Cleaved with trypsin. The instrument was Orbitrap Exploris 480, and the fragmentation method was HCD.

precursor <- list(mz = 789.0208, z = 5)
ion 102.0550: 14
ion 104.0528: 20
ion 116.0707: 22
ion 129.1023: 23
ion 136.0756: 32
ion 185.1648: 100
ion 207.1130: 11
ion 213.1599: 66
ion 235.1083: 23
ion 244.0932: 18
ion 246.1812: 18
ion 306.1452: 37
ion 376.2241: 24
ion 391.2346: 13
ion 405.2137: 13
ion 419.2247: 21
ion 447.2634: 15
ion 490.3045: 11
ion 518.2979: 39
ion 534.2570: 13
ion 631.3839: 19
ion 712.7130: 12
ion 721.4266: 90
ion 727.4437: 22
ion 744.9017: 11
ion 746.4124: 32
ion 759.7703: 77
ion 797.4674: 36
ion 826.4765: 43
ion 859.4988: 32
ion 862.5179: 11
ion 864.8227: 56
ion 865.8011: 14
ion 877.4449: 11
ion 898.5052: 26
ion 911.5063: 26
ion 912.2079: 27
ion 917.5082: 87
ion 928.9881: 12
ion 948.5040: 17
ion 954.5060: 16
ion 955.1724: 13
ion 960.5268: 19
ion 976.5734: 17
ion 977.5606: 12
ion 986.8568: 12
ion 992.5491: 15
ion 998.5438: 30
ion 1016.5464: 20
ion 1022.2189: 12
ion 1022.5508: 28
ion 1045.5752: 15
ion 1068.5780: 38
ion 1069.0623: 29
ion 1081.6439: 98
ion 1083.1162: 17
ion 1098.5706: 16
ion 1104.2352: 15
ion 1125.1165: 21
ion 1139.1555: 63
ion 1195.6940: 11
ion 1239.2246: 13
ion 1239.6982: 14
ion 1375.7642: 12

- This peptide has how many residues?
  The peptide has 36 residues.

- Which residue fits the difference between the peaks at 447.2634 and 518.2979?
  The step is 71.0345; alanine (A) has residue mass 71.0371 and matches it.

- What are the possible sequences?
  1. IVYAAIDMANEGTDSIDPLEVITRAIENAKPRVEVK (secure)

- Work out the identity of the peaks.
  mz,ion
185.1648,a(2)
1081.6439,y(19)^2+
721.4266,y(19)^3+
917.5082,y(25)^3+
759.7703,y(20)^3+
213.1599,b(2)
1139.1555,y(20)^2+
864.8227,y(23)^3+
826.4765,y(22)^3+
518.2979,b(5)
306.1452,internal-YAA
797.4674,y(21)^3+
136.0756,imm. Y
746.4124,b(7)
998.5438,y(27)^3+
1022.5508,y(28)^3+ iso1
898.5052,y(24)^3+
376.2241,b(3)
235.1083,internal-YA
129.1023,y(1)-H2O
727.4437,y(6)
104.0528,imm. M
631.3839,b(6)
960.5268,y(26)^3+
244.0932,internal-NE
246.1812,y(2)
976.5734,y(17)^2+
948.5040,b(9)
1104.2352,y(30)^3+
447.2634,b(4)
102.0550,imm. E
405.2137,internal-VYAA
1239.2246,y(22)^2+
1022.2189,y(28)^3+
1375.7642,y(25)^2+
1195.6940,y(21)^2+
207.1130,internal-YA-CO
877.4449,b(8)
862.5179,y(15)^2+
490.3045,a(5)

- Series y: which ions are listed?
  y2, y6, y15, y17, y19, y20, y21, y22, y23, y24, y25, y26, y27, y28 and y30.

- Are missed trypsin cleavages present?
  Missed after R24 and R32; count 2.

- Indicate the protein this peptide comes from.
  Small ribosomal subunit protein uS7 (rpsG, B2UMU3), residues 42 to 77.